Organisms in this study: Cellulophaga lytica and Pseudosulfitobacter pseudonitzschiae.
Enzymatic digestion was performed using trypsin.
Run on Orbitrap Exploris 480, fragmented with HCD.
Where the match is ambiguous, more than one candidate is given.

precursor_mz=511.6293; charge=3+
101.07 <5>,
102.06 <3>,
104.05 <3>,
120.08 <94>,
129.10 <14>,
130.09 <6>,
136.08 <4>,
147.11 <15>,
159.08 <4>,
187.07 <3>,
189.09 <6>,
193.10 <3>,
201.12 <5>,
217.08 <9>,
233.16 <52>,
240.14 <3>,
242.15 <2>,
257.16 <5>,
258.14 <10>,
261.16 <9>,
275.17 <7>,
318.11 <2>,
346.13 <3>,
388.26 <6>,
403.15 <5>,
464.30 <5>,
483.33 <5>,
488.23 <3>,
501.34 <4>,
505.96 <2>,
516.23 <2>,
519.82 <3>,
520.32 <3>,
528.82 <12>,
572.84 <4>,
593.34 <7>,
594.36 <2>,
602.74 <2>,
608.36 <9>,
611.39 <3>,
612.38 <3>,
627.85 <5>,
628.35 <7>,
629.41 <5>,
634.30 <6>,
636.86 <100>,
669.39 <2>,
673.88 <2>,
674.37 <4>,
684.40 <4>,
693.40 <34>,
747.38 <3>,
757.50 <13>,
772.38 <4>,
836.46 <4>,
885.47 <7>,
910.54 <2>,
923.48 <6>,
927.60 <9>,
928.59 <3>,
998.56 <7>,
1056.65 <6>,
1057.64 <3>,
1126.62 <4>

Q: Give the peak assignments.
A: 147.11: y1 +K | 275.17: y2 +Q | 388.26: y3 +L | 501.34: y4 +L | 757.50: y6 +KQ | 927.60: y8 +GI | 464.30: y8++ | 1056.65: y9 +E | 528.82: y9++ | 593.34: y10++ +E | 636.86: y11++ +S | 693.40: y12++ +L | 261.16: b2 +FL | 129.10: y1-H2O | 130.09: y1-NH3 | 257.16: y2-H2O | 258.14: y2-NH3 | 483.33: y4-H2O | 612.38: y5-NH3 | 519.82: y9-H2O++ | 627.85: y11-H2O++ | 628.35: y11-NH3++ | 684.40: y12-H2O++ | 233.16: a2 | 505.96: prec-NH3+++ | 159.08: int EG-CO | 187.07: int EG | 189.09: int SE-CO | 201.12: int LS | 217.08: int SE | 242.15: int QL | 346.13: int SEE | 403.15: int SEEG | 101.07: imm(Q) | 102.06: imm(E) | 120.08: imm(F) | 520.32: y9-H2O++ isotope

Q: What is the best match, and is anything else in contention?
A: FLSEEGIKQLLQK
Confidence: confident, 99%
Alternatives: none

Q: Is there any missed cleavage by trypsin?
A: 1 skipped, after K8.

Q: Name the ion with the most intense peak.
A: For m/z 636.86, the assignment is y11++: the last 11 residues (SEEGIKQLLQK), charge 2+.

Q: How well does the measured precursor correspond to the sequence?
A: The mass error is +3.3 ppm, as the calculated m/z is 511.6276.